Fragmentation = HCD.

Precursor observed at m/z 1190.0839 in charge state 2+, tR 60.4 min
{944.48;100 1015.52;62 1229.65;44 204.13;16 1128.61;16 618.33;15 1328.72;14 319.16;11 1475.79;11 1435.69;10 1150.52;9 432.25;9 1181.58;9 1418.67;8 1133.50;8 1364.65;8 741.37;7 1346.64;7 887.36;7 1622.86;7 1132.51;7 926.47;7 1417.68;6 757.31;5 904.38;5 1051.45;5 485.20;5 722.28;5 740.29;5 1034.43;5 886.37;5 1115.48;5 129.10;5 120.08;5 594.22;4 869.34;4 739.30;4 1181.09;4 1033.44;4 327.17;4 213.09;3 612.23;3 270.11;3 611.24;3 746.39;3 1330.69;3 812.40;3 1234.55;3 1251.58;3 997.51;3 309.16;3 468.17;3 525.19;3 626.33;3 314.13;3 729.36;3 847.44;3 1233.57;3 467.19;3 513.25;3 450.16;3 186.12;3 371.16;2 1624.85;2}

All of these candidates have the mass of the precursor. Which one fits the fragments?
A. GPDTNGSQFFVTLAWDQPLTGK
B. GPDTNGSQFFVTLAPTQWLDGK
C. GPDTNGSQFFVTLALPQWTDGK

Answer: B, GPDTNGSQFFVTLAPTQWLDGK. The matched b and y ions number 18 for A, 22 for B and 19 for C.

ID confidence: 99%
Assignments: 120.08 = Imm-F, 186.12 = y2-H2O, 204.13 = y2, 213.09 = internal PD, 270.11 = b3, 309.16 = internal PTQ-H2O, 314.13 = internal PDT, 319.16 = y3, 327.17 = internal PTQ, 371.16 = b4, 432.25 = y4, 467.19 = b5-H2O, 468.17 = b5-NH3, 485.20 = b5, 513.25 = internal PTQW, 525.19 = b6-NH3, 611.24 = b7-H2O, 612.23 = b7-NH3, 618.33 = y5, 626.33 = internal PTQWL, 729.36 = y6-NH3, 739.30 = b8-H2O, 740.29 = b8-NH3, 746.39 = y6, 757.31 = b8, 847.44 = y7, 886.37 = b9-H2O, 887.36 = b9-NH3, 904.38 = b9, 926.47 = y8-H2O, 944.48 = y8, 997.51 = y9-H2O, 1015.52 = y9, 1033.44 = b10-H2O, 1034.43 = b10-NH3, 1051.45 = b10, 1128.61 = y10, 1132.51 = b11-H2O, 1133.50 = b11-NH3, 1150.52 = b11, 1181.09 = prec-H2O++, 1181.58 = prec-NH3++, 1229.65 = y11, 1234.55 = b12-NH3, 1328.72 = y12, 1346.64 = b13-H2O, 1364.65 = b13, 1417.68 = b14-H2O, 1418.67 = b14-H2O isotope, 1435.69 = b14, 1475.79 = y13, 1622.86 = y14